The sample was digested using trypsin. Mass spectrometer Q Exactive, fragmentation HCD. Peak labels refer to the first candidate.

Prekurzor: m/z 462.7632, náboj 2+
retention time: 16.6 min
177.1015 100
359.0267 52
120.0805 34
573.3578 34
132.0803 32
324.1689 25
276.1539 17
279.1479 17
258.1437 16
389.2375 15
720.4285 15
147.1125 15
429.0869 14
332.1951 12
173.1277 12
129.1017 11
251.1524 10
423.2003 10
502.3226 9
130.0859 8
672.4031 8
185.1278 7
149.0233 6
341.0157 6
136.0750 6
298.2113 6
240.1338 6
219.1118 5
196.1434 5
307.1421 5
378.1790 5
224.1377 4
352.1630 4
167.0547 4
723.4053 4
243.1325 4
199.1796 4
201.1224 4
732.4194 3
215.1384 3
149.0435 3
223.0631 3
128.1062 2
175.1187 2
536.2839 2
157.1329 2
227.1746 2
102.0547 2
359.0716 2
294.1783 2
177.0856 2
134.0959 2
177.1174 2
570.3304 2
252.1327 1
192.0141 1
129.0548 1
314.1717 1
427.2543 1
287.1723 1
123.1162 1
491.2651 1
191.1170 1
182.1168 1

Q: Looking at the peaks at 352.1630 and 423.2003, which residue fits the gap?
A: A gap of 71.0373 fits alanine (A), residue mass 71.0371.

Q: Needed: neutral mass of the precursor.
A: 923.512 Da, from (m/z − 1.00728) × 2.

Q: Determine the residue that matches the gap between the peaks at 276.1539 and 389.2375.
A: The residue matching the gap of 113.0836 is leucine or isoleucine (L/I), residue mass 113.0841.

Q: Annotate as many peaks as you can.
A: y1 +K = 147.1125; y2 +E = 276.1539; y3 +I = 389.2375; y4 +L = 502.3226; y5 +A = 573.3578; y6 +F = 720.4285; b2 +(+57.02)-FF = 352.1630; b3 +A = 423.2003; b4 +L = 536.2839; y1-H2O = 129.1017; y1-NH3 = 130.0859; y2-H2O = 258.1437; a1 = 177.1015; a2 = 324.1689; internal-AL-CO = 157.1329; internal-AL = 185.1278; internal-FA-CO = 191.1170; internal-LI-CO = 199.1796; internal-IE-CO = 215.1384; internal-FA = 219.1118; internal-LI = 227.1746; internal-IE = 243.1325; internal-ALI = 298.2113; internal-FAL = 332.1951; internal-ALIE = 427.2543; immonium E = 102.0547; immonium F = 120.0805

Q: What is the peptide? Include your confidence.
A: (+57.02)-FFALIEK [90%]

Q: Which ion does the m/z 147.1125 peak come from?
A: What appears at m/z 147.1125 is y1, namely the last residue (K), charge 1+.

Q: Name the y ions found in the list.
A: y1, y2, y3, y4, y5 and y6.

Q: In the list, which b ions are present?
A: b2, b3 and b4.